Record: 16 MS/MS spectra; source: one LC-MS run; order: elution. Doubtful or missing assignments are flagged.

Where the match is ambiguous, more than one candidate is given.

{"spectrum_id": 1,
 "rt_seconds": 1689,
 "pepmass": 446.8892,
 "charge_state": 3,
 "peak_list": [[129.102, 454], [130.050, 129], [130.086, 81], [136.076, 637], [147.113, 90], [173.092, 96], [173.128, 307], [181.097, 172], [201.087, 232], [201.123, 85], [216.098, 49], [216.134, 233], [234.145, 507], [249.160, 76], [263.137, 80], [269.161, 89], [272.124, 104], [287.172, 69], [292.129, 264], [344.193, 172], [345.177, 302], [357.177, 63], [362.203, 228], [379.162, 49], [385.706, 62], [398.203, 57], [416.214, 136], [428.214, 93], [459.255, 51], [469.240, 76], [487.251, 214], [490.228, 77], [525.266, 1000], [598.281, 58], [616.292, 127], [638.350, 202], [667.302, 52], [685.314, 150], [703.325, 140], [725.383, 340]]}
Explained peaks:
147.113,y1 +K
487.251,y4 +PQD
703.325,y6 +ES
263.137,b2 +YV
362.203,b3 +V
129.102,y1-H2O
130.086,y1-NH3
469.240,y4-H2O
685.314,y6-H2O
344.193,b3-H2O
136.076,imm Y
Assignment: YVVLC[Carbamidomethyl]ESPQDK isolated at M+1 - strong, 85%
Modifications: carbamidomethylation on C5 | Elemental formula: C58H92N14O20S | Precursor neutral mass: 1337.646 Da (M+1 peak)

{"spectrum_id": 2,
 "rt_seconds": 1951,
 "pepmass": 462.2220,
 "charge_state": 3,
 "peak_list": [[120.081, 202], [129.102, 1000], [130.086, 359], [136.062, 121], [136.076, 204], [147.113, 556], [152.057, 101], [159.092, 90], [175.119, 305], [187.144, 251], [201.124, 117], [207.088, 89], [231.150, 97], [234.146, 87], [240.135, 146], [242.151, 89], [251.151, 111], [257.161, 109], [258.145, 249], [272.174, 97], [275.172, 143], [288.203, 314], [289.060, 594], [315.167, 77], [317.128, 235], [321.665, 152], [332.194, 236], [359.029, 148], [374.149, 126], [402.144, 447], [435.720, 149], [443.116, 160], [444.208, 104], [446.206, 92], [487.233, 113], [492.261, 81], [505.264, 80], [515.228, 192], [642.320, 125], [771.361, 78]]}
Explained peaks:
147.113,y1 +K
275.172,y2 +Q
505.264,y4 +ET
642.320,y5 +H
321.665,y5 2+
771.361,y6 +E
435.720,y7 2+ +V
492.261,y8 2+ +L
289.060,b2 +C[Trioxidation]H
402.144,b3 +L
515.228,b4 +L
129.102,y1-H2O
130.086,y1-NH3
257.161,y2-H2O
258.145,y2-NH3
374.149,a3
487.233,a4
251.151,int HL
Assignment: C[Trioxidation]HLLVEHETQK - strong, 85%
Modifications: trioxidation on C1 | Elemental formula: C57H93N17O21S | Precursor neutral mass: 1383.644 Da

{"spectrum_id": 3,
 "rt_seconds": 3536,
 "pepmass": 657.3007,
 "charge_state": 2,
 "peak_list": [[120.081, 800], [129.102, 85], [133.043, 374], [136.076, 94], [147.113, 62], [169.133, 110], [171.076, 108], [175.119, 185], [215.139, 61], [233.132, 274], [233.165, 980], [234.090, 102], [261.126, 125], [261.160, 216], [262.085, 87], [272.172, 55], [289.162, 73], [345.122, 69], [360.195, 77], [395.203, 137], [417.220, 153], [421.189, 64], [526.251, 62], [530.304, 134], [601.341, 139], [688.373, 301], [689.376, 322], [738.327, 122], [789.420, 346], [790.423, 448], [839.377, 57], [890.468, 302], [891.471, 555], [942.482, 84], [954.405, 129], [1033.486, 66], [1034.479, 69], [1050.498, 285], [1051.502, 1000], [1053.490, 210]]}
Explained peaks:
147.113,y1 +K
526.251,y4 +YSE
738.327,y6 +PD
839.377,y7 +T
954.405,y8 +D
261.126,b2 +M[Oxidation]L
360.195,b3 +V
129.102,y1-H2O
233.132,a2
136.076,imm Y
Assignment: M[Oxidation]LVDTPDYSEK - strong, 90%
Modifications: oxidation on M1 | Elemental formula: C56H88N12O22S | Precursor neutral mass: 1312.587 Da | Termini: one end was not made by the enzyme

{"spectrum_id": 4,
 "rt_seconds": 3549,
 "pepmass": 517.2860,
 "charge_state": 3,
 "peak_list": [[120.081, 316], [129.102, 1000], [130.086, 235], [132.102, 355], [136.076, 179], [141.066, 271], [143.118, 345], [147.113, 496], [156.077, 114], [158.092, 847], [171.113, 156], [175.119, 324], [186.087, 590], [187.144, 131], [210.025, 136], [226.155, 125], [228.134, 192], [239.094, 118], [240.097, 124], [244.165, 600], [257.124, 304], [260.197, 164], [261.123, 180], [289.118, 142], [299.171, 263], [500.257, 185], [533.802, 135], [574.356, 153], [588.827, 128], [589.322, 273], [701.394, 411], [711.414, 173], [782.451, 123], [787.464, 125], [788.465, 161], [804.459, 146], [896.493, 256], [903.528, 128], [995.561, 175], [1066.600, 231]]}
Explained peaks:
147.113,y1 +K
260.197,y2 +L
187.144,y3 2+ +I
244.165,y4 2+ +N
574.356,y5 +S
711.414,y6 +H
782.451,y7 +A
896.493,y8 +N
995.561,y9 +V
1066.600,y10 +A
533.802,y10 2+
186.087,b2 +NA
257.124,b3 +A
129.102,y1-H2O
130.086,y1-NH3
588.827,y11-H2O 2+
589.322,y11-NH3 2+
240.097,b3-NH3
158.092,a2
143.118,int AV-CO
171.113,int AV
228.134,int VQ
299.171,int AVQ
Assignment: NAAVQAVNAHSNILK - very strong, 99%
Modifications: none | Elemental formula: C66H112N22O21 | Precursor neutral mass: 1548.836 Da | Termini: one end was not made by the enzyme

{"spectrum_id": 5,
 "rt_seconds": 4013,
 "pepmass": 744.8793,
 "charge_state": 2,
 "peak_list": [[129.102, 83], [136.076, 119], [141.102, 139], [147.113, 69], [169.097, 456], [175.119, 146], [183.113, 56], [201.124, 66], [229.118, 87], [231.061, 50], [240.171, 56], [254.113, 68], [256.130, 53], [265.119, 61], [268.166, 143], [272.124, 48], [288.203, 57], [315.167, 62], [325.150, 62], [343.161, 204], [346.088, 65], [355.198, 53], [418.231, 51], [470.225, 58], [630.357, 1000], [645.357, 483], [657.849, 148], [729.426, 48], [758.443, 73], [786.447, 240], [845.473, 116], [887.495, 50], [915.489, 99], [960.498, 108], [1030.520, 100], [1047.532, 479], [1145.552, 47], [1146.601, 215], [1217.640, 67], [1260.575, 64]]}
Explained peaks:
147.113,y1 +K
645.357,y6
758.443,y7 +L
845.473,y8 +S
960.498,y9 +D
1047.532,y10 +S
1146.601,y11 +V
1217.640,y12 +A
657.849,y13 2+ +P
272.124,b3 +SSP
343.161,b4 +A
129.102,y1-H2O
254.113,b3-H2O
325.150,b4-H2O
315.167,a4
256.130,int SPA
268.166,int PAV
355.198,int SPAV
470.225,int PAVSD
Assignment: SSPAVSDSLPSNSLK - very strong, 99%
Modifications: none | Elemental formula: C62H105N17O25 | Precursor neutral mass: 1487.744 Da | Termini: one end was not made by the enzyme

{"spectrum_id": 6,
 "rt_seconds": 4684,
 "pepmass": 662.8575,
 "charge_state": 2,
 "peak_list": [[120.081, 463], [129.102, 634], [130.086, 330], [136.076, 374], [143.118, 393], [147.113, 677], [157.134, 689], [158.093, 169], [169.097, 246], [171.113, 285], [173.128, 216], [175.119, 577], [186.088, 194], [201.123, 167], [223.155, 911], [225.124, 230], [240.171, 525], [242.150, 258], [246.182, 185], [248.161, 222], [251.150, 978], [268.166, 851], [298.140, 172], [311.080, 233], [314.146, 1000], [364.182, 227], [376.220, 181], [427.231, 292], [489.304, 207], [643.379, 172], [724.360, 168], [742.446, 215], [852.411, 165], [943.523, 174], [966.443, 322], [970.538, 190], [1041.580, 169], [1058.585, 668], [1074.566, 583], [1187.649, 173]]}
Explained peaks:
147.113,y1 +K
246.182,y2 +V
943.523,y9
1074.566,y10 +M
1187.649,y11 +L
251.150,b2 +HL
852.411,b8
966.443,b9 +N
129.102,y1-H2O
130.086,y1-NH3
364.182,b3-H2O
223.155,a2
Assignment: HLMGADLNNIVK - very strong, 99%
Modifications: none | Elemental formula: C57H97N17O17S | Precursor neutral mass: 1323.700 Da | Termini: one end was not made by the enzyme

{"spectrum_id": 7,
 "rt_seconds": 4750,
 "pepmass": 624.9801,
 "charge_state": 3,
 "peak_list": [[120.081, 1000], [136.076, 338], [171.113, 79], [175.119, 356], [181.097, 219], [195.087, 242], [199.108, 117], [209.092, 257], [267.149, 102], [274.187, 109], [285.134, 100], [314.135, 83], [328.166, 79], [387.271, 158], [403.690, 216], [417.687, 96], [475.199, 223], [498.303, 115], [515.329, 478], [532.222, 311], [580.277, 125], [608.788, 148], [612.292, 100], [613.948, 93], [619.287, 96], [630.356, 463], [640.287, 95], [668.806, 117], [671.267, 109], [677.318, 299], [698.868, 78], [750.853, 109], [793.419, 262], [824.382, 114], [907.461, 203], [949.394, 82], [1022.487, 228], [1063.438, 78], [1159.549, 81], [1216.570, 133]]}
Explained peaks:
175.119,y1 +R
698.868,y11 2+
199.108,b2 +PT
314.135,b3 +D
181.097,b2-H2O
171.113,a2
120.081,imm F
136.076,imm Y
Assignment: PTDYPTQEQQLHFIR - very weak, 35%
Precursor neutral mass: 1871.918 Da

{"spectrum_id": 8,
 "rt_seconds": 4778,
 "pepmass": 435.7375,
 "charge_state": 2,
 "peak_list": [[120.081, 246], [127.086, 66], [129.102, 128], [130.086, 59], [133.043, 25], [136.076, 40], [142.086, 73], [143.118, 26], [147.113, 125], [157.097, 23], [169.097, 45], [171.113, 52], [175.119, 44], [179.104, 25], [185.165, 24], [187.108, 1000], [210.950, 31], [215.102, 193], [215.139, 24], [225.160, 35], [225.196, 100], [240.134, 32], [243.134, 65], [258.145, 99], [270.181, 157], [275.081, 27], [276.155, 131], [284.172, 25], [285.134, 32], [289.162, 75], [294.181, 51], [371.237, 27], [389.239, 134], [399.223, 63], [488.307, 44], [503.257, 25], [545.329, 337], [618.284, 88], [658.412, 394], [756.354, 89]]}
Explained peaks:
175.119,y1 +R
289.162,y2 +N
503.257,y4 +VD
618.284,y5 +D
225.196,a2
Assignment: [Delta:H(2)C(2)]-LLDVDNR - weak, 40%
Precursor neutral mass: 869.460 Da

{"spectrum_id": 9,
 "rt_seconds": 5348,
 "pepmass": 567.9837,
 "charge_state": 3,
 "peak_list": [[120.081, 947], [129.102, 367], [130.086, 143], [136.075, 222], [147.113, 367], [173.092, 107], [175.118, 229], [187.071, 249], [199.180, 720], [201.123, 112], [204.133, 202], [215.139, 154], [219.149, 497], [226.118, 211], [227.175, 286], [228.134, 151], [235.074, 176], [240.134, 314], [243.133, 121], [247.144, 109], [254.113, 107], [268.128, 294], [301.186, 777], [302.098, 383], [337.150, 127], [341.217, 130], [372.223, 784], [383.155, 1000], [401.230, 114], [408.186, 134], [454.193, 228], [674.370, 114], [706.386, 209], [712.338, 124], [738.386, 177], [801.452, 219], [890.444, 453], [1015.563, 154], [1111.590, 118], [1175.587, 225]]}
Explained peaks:
147.113,y1 +K
204.133,y2 +G
301.186,y3 +P
1015.563,y9
738.386,y13 2+
227.175,b2 +IL
129.102,y1-H2O
130.086,y1-NH3
706.386,y13-CH4SO 2+
199.180,a2
120.081,imm F
Assignment: ILAEM[Oxidation]LSNRPIFPGK - strong, 90%
Modifications: oxidation on M5 | Elemental formula: C77H128N20O21S | Precursor neutral mass: 1700.929 Da | Termini: one end was not made by the enzyme

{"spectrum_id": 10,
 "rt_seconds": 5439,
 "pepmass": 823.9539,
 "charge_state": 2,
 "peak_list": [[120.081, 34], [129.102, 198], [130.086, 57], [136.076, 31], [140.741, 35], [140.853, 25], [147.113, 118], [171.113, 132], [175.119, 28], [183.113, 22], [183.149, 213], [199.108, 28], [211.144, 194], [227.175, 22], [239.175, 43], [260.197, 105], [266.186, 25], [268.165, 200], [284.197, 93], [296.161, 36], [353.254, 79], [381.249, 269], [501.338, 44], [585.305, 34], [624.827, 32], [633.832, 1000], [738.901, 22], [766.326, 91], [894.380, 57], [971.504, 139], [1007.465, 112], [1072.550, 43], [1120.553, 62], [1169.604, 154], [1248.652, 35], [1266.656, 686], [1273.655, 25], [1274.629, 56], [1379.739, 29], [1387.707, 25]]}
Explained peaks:
147.113,y1 +K
260.197,y2 +L
501.338,y4 +QI
971.504,y8
1072.550,y9 +T
1169.604,y10 +P
585.305,y10 2+
1266.656,y11 +P
633.832,y11 2+
1379.739,y12 +L
738.901,y13 2+ +P
171.113,b1 +[Acetyl]-K
268.165,b2 +P
381.249,b3 +L
1274.629,b11
1387.707,b12 +I
129.102,y1-H2O
130.086,y1-NH3
1248.652,y11-H2O
624.827,y11-H2O 2+
353.254,a3
183.149,int PL-CO
199.108,int PT
211.144,int PL
227.175,int IL
296.161,int PPT
Assignment: [Acetyl]-KPLPPTPEEDQILK - strong, 85%
Modifications: acetylation on the N-terminus | Elemental formula: C75H123N17O24 | Precursor neutral mass: 1645.893 Da

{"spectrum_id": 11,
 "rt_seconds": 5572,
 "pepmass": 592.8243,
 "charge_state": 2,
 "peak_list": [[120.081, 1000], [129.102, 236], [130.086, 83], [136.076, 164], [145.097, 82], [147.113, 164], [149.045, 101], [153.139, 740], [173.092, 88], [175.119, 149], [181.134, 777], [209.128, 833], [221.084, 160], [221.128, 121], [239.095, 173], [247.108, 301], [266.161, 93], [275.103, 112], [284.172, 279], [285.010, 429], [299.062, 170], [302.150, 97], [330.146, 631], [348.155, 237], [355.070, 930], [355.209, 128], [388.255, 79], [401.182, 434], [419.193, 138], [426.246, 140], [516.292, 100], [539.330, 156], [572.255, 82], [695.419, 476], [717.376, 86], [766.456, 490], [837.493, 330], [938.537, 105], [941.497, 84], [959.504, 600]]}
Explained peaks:
147.113,y1 +K
284.172,y2 +H
355.209,y3 +A
426.246,y4 +A
539.330,y5 +L
695.419,y7 +GV
766.456,y8 +A
837.493,y9 +A
938.537,y10 +T
247.108,b2 +[Acetyl]-GF
348.155,b3 +T
419.193,b4 +A
129.102,y1-H2O
130.086,y1-NH3
266.161,y2-H2O
330.146,b3-H2O
401.182,b4-H2O
145.097,int TA-CO
173.092,int TA
120.081,imm F
Assignment: [Acetyl]-GFTAAGVLAAHK - strong, 85%
Modifications: acetylation on the N-terminus | Elemental formula: C54H85N15O15 | Precursor neutral mass: 1183.634 Da

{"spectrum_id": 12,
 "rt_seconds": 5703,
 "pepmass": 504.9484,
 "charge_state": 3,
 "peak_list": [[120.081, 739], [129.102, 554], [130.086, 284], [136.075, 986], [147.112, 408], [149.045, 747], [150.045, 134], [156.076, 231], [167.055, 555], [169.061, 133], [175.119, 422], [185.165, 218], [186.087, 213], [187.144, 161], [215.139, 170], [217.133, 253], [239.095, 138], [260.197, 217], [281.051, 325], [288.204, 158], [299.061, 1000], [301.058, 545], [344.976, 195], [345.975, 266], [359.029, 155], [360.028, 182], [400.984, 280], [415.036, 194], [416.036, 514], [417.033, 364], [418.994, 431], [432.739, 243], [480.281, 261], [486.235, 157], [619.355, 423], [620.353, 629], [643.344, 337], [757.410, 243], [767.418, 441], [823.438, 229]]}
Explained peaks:
147.112,y1 +K
260.197,y2 +L
480.281,y4 +GY
643.344,y5 +Y
757.410,b7
129.102,y1-H2O
130.086,y1-NH3
136.075,imm Y
Assignment: KVLGTEELYGYLK - strong, 90%
Modifications: none | Elemental formula: C71H113N15O21 | Precursor neutral mass: 1511.823 Da | Termini: one end was not made by the enzyme

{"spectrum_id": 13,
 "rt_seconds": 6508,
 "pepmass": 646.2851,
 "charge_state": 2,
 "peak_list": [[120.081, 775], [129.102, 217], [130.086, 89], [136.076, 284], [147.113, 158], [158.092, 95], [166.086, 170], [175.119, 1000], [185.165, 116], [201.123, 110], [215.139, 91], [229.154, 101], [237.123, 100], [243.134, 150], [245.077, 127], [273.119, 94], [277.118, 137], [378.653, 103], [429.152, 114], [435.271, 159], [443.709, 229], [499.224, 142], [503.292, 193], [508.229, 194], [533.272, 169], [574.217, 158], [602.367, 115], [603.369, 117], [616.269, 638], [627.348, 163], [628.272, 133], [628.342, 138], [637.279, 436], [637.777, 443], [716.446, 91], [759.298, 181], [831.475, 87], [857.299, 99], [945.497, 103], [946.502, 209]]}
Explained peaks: no assignments
Assignment: no peptide assigned
Precursor neutral mass: 1290.556 Da

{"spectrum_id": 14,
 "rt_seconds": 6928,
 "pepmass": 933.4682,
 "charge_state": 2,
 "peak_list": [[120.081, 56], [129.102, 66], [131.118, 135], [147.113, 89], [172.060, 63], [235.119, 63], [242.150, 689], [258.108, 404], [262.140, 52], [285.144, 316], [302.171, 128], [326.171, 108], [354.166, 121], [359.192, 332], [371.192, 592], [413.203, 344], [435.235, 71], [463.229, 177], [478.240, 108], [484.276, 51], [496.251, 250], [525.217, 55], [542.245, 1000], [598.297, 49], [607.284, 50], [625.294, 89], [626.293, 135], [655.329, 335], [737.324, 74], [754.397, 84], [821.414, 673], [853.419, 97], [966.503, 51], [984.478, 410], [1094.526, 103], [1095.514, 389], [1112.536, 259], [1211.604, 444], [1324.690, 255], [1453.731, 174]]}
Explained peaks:
147.113,y1 +K
262.140,y2 +D
359.192,y3 +P
496.251,y4 +H
625.294,y5 +E
821.414,y7 +PV
984.478,y8 +Y
1112.536,y9 +Q
1211.604,y10 +V
1324.690,y11 +L
1453.731,y12 +E
172.060,b1 +[Acetyl]-E
285.144,b2 +L
413.203,b3 +Q
542.245,b4 +E
655.329,b5 +L
754.397,b6 +V
129.102,y1-H2O
478.240,y4-H2O
607.284,y5-H2O
1094.526,y9-H2O
1095.514,y9-NH3
525.217,b4-NH3
235.119,int HP
242.150,int LQ
258.108,int QE
326.171,int PVE
371.192,int LQE
463.229,int PVEH
484.276,int LQEL
Assignment: [Acetyl]-ELQELVQYPVEHPDK - strong, 90%
Modifications: acetylation on the N-terminus | Elemental formula: C84H128N20O28 | Precursor neutral mass: 1864.922 Da

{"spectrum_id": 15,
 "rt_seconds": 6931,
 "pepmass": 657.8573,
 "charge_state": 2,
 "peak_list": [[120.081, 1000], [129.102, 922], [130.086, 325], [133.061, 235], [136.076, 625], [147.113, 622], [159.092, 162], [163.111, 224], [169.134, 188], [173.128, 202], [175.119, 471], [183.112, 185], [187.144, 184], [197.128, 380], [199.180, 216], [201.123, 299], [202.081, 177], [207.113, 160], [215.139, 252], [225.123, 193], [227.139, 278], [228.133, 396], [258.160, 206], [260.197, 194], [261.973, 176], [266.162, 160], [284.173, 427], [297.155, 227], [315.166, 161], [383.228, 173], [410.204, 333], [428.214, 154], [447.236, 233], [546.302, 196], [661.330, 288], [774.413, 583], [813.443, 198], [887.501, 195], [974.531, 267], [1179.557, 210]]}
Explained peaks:
147.113,y1 +K
284.173,y2 +H
447.236,y3 +Y
546.302,y4 +V
661.330,y5 +D
774.413,y6 +I
887.501,y7 +I
974.531,y8 +S
227.139,b2 +[Acetyl]-AL
428.214,b4 +NS
129.102,y1-H2O
130.086,y1-NH3
266.162,y2-H2O
410.204,b4-H2O
297.155,int LNS-H2O
315.166,int LNS
136.076,imm Y
Assignment: [Acetyl]-ALNSIIDVYHK - strong, 85%
Modifications: acetylation on the N-terminus | Elemental formula: C60H95N15O18 | Precursor neutral mass: 1313.700 Da

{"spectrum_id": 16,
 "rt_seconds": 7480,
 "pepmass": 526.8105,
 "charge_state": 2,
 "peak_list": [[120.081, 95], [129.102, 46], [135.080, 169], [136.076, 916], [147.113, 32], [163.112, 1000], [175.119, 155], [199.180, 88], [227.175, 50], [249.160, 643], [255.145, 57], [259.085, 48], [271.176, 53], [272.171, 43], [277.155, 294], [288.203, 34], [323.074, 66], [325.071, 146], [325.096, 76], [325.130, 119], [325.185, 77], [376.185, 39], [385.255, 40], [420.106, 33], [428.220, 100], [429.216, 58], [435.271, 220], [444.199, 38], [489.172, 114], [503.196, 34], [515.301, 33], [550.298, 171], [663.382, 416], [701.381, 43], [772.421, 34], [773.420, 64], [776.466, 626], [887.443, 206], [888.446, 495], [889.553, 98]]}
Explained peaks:
175.119,y1 +R
288.203,y2 +L
435.271,y3 +F
550.298,y4 +D
663.382,y5 +L
776.466,y6 +I
889.553,y7 +L
277.155,b2 +YL
271.176,y2-NH3
249.160,a2
199.180,int LI-CO
227.175,int LI
376.185,int LDF
120.081,imm F
136.076,imm Y
Assignment: YLILDFLR - very strong, 99%
Modifications: none | Elemental formula: C52H81N11O12 | Precursor neutral mass: 1051.606 Da | Termini: one end was not made by the enzyme

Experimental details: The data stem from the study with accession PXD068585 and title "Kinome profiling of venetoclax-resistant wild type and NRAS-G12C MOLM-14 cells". The sample derives from Homo sapiens. Sample conditions: strain: MOLM-14; material: cells; genotype: NRAS G12C; extract: multiplexed kinase inhibitor bead enrichment. The peptides result from digestion with trypsin. Acquired on Q Exactive HF with HCD.